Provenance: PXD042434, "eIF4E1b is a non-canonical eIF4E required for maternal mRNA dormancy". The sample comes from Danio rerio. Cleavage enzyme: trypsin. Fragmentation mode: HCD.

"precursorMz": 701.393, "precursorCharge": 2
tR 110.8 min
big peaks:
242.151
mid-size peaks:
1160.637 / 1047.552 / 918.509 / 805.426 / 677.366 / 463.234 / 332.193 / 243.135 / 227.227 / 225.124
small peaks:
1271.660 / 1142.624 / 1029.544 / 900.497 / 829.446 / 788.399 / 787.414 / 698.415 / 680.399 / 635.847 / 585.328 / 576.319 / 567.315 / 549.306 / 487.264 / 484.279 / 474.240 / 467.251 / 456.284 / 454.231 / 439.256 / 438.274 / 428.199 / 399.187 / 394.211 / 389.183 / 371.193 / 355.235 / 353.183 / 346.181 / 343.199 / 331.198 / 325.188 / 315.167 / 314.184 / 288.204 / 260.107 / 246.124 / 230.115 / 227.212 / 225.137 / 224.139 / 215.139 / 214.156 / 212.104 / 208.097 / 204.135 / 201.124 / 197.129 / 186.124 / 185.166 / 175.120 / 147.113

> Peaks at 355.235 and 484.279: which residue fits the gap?
For a gap of 129.044, the match is glutamate (E), with residue mass 129.043.

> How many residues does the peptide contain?
Number of residues: 12.

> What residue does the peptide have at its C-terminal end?
Lysine, symbol K.

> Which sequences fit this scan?
LQIELQTLMQGK
Estimated probability: 99%

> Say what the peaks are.
y1 = 147.113; y2-H2O = 186.124; internal TL-H2O = 197.129; y2 = 204.135; internal QT-H2O = 212.104; a2 = 214.156; internal TL = 215.139; b2-H2O = 224.139; b2-NH3 = 225.124; internal QT = 230.115; b2 = 242.151; internal IE = 243.135; internal MQ = 260.107; y3-H2O = 314.184; y3-NH3 = 315.167; internal LQT-H2O = 325.188; y3 = 332.193; internal LQT = 343.199; internal TLM = 346.181; internal QIE-H2O = 353.183; b3 = 355.235; internal QIE = 371.193; y7-H2O^2 = 394.211; a4 = 456.284; y4 = 463.234; b4-NH3 = 467.251; internal QTLM = 474.240; b4 = 484.279; y5 = 576.319; y11-H2O^2 = 635.847; y6 = 677.366; y7-H2O = 787.414; y7-NH3 = 788.399; y7 = 805.426; y8-H2O = 900.497; y8 = 918.509; y9-H2O = 1029.544; y9 = 1047.552; y10-H2O = 1142.624; y10 = 1160.637; y11-NH3 = 1271.660